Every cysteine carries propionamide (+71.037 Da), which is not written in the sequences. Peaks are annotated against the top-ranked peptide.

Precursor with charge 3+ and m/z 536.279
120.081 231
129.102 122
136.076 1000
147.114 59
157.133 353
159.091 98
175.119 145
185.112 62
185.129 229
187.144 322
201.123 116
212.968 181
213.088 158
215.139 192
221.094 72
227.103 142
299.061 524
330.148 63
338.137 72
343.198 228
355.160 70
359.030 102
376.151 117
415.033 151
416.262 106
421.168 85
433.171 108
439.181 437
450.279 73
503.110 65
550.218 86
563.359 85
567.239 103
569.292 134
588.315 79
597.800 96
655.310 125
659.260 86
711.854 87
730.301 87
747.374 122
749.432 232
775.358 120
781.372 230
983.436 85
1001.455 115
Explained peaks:
175.119  y1 +R
450.279  y3 +FK
749.432  y6 +ADI
569.292  y9²⁺ +DSW
597.800  y10²⁺ +G
655.310  y11²⁺ +D
711.854  y12²⁺ +L
747.374  y13²⁺ +A
185.129  b2 +LA
157.133  a2
120.081  immonium F
159.091  immonium W
Match: LALDGDSWADIFKR
Confidence: 0.99
Mods: none
Bonds covered: 8 of 13
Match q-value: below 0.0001
Protein match: Putative phospholipase B-like 2 (PLBD2, Q2KIY5)
Position in protein: 355-368
Species: Bos taurus
Observed mass: 1605.815 Da

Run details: Species: Bos taurus. Recorded for this sample: strain: German Holstein; material: kidney cortex and medulla; medium: total mixed ration, 15% crude protein. Digested with trypsin. The instrument used was Q Exactive HF.